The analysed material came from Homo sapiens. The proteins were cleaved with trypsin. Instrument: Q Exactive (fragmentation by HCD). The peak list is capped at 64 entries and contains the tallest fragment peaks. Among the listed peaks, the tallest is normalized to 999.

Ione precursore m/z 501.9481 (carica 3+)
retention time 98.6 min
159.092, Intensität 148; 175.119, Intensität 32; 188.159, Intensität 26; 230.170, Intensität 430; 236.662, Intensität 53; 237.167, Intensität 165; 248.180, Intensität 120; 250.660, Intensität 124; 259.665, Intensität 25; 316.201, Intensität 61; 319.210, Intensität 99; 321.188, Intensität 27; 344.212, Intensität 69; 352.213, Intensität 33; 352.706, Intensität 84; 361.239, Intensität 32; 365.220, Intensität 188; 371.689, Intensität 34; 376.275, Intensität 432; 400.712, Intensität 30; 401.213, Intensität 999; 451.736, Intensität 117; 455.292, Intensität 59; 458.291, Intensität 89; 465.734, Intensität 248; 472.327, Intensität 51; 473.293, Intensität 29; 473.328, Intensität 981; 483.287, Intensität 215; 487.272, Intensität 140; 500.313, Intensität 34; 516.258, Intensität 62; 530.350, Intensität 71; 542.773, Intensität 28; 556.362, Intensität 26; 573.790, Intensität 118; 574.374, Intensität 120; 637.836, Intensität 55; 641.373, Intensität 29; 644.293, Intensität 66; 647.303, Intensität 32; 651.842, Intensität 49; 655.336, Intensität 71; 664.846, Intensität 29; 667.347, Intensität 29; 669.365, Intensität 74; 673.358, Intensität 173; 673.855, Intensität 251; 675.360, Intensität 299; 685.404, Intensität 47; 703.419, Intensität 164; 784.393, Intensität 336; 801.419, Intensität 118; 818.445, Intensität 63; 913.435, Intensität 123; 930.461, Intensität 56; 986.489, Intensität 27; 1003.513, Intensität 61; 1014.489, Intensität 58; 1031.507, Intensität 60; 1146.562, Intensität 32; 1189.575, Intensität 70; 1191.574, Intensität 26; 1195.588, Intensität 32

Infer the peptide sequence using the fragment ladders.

The precursor has m/z 501.9481 and charge 3+, which gives a neutral mass of 1502.822 Da.

The y series is read from the C-terminus and starts from water plus a proton (19.018):
y1 376.275: +357.257 = K(+229.16)
y2 473.328: +97.053 = P
y3 574.374: +101.046 = T
y4 703.419: +129.045 = E
y5 818.445: +115.026 = D
Delta (MH+ - last y): 685.38 = a stretch of undetermined residues

Take a proton (1.007) as the start and read the b series from the N-terminus:
b1 344.212: +343.205 = N with the terminal +229.16
b2 500.313: +156.101 = R
b4 801.419: +301.106 = a gap, perhaps D + W
b5 930.461: +129.042 = E
b6 1031.507: +101.046 = T
End of the b ladder to MH+ - H2O: 454.31 = a gap, perhaps K(+229.16) + P

Joining the ladders at b 500.313 and y 818.445: 186.08 = W

The spectrum matches (+229.16)-NRWDETPK(+229.16), whose calculated mass is 1502.825 Da.

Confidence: 99%
Peaks accounted for: 159.09 -> immonium W | 230.17 -> whole tag | 237.17 -> y2^2 | 250.66 -> b2^2 | 344.21 -> b1 | 352.21 -> y4^2 | 376.28 -> y1 | 401.21 -> b4^2 | 465.73 -> b5^2 | 473.33 -> y2 | 483.29 -> b2-NH3 | 500.31 -> b2 | 516.26 -> b6^2 | 556.36 -> y3-H2O | 574.37 -> y3 | 669.37 -> b3-NH3 | 685.40 -> y4-H2O | 703.42 -> y4 | 784.39 -> b4-NH3 | 801.42 -> b4 | 818.45 -> y5 | 913.44 -> b5-NH3 | 930.46 -> b5 | 1003.51 -> a6 | 1014.49 -> b6-NH3 | 1031.51 -> b6